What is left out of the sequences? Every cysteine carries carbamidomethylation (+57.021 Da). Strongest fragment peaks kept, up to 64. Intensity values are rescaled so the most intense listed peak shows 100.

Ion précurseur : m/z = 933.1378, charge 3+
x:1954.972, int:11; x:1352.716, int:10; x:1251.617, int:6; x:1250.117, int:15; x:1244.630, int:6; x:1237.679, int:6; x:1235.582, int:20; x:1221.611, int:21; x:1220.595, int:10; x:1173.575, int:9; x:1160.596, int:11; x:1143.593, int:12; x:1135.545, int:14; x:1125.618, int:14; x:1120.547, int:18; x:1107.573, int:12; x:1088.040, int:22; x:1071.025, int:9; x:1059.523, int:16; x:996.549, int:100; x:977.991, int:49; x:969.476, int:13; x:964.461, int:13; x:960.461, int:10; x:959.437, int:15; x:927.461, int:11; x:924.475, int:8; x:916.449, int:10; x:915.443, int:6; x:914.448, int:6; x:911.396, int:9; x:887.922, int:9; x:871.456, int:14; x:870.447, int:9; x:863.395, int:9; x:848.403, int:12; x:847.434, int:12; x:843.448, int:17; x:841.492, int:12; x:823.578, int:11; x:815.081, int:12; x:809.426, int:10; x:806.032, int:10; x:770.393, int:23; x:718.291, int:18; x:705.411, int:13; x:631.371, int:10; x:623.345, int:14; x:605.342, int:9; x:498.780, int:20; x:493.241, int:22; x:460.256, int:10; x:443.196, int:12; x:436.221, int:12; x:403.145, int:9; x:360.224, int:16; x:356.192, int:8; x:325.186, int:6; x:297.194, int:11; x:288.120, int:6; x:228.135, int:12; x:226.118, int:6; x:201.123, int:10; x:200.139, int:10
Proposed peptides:
  GLQGPGLGYPTSSTEDLQPGHSSASLIK, 90%
PTMs: none
Formula: C121H193N33O43
Calculated mass: 2796.3930 Da
Intensity explained: 49%
Bond coverage: 9 of 27
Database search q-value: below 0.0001
Explained peaks: y10 (996.549), y19^2+ (977.991), b6-NH3 (493.241), y21^2+ (1088.040), y24^2+ (1221.611), y10^2+ (498.780), b9 (843.448), y20^2+ (1059.523), y25^2+ (1250.117), b7 (623.345), y19-NH3^2+ (969.476), y7 (705.411), b5-NH3 (436.221), GLG internal (228.135), y11-NH3 (1107.573), precursor-NH3^3+ (927.461), y19 (1954.972), y13 (1352.716), SL internal (201.123), b7-H2O (605.342), b4 (356.192), GPGL internal (325.186), y12 (1237.679), QP internal (226.118)

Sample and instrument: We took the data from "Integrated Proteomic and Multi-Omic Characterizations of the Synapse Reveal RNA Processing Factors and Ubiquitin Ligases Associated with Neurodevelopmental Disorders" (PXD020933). Species in the dataset: Homo sapiens and Mus musculus. The study maps the composition of the excitatory synapse by proteomics of postsynaptic density (PSD) preparations from human iPSC-derived induced neurons and third-trimester fetal human cortex. It also maps the interactors of the neurodevelopmental disorder proteins CUL3 and DDX3X by immunoprecipitation from adult mouse cortex, with IgG as control. The sample: strain: hiPSC-derived induced neurons; material: induced neurons; time: 3 weeks; extract: postsynaptic density fraction. Proteolytic enzyme: trypsin. Spectra were acquired by HCD fragmentation; the instrument was Q Exactive.